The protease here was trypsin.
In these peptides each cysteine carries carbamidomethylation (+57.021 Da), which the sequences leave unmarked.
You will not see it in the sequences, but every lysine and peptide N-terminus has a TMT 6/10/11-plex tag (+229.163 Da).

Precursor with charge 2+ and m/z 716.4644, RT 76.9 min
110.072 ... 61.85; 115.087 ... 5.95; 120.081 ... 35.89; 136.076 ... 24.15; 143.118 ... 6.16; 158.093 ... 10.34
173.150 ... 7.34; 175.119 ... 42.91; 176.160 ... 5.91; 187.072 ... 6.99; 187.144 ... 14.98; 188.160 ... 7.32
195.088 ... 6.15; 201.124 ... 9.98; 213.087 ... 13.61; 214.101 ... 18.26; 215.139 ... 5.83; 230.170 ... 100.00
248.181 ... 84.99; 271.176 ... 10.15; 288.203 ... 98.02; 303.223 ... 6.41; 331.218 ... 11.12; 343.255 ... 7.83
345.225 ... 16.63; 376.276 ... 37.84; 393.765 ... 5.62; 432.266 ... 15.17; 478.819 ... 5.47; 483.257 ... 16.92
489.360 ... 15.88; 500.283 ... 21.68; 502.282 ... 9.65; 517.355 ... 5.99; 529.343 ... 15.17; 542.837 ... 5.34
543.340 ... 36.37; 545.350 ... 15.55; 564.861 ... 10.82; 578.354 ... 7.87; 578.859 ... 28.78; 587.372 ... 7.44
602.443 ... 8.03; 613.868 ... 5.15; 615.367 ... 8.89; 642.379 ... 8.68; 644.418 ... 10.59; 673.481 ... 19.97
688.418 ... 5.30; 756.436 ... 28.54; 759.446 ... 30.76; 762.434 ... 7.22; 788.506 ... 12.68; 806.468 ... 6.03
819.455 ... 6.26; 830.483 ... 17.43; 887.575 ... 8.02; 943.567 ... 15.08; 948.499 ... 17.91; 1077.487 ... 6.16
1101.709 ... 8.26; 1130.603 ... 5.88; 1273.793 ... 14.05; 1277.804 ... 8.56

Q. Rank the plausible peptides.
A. TTLVDALLK
Assignment confidence: secure, 99%
Not ruled out: none

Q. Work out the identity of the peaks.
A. whole tag = 230.170, a1 = 303.223, b1 = 331.218, y1 = 376.276, b2 = 432.266, y2 = 489.360, a3 = 517.355, b3 = 545.350, y3 = 602.443, b4 = 644.418, y4 = 673.481, b5 = 759.446, y5 = 788.506, b6 = 830.483, y6 = 887.575, b7 = 943.567, y8 = 1101.709